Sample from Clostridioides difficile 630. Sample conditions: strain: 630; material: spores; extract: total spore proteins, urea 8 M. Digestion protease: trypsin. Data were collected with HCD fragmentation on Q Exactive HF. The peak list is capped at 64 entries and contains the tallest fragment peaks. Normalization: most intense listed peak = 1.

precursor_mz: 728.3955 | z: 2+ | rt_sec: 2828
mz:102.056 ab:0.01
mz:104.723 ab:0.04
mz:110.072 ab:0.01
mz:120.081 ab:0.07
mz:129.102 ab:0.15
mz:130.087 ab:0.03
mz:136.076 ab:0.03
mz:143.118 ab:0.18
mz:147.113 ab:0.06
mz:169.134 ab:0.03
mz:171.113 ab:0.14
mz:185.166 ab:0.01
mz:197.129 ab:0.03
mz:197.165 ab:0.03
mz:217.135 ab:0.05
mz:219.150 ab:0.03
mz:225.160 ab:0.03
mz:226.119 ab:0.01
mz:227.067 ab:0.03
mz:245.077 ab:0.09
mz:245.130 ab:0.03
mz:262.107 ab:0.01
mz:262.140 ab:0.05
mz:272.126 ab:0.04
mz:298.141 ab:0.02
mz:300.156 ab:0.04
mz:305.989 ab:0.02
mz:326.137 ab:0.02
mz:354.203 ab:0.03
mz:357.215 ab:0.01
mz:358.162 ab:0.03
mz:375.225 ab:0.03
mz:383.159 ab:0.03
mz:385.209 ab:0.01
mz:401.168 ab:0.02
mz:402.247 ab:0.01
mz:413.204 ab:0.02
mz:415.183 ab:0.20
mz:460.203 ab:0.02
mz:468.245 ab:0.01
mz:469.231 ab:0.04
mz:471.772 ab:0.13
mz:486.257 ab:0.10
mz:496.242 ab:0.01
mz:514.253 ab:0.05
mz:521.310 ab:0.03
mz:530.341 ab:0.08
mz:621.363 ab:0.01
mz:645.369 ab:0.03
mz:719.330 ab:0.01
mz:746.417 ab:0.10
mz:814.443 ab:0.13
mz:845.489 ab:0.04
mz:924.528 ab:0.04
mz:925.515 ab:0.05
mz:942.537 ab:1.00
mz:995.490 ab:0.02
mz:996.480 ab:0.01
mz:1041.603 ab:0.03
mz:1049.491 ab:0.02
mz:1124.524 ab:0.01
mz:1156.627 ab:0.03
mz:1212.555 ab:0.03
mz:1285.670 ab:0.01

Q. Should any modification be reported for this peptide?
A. No.

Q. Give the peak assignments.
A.
immonium E: 102.056
y1-H2O: 129.102
y1-NH3: 130.087
a2: 143.118
y1: 147.113
internal-VP-CO: 169.134
b2: 171.113
internal-VP: 197.129
internal-ED-H2O: 227.067
internal-ED: 245.077
b3: 300.156
internal-LED: 358.162
internal-PVTD: 413.204
b4: 415.183
y8 2+: 471.772
a5: 486.257
b5-H2O: 496.242
b5: 514.253
y9 2+: 521.310
y4: 530.341
y5: 645.369
y6: 746.417
y7: 845.489
y8-H2O: 924.528
y8-NH3: 925.515
y8: 942.537
y9: 1041.603
y10: 1156.627
y11: 1285.670

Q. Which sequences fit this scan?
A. {"GLEDVPVTDINRK": "99%"}

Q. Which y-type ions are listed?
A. y1, y4, y5, y6, y7, y8, y9, y10 and y11.

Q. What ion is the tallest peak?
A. What appears at m/z 942.537 is y8, namely the last 8 residues (PVTDINRK), charge 1+.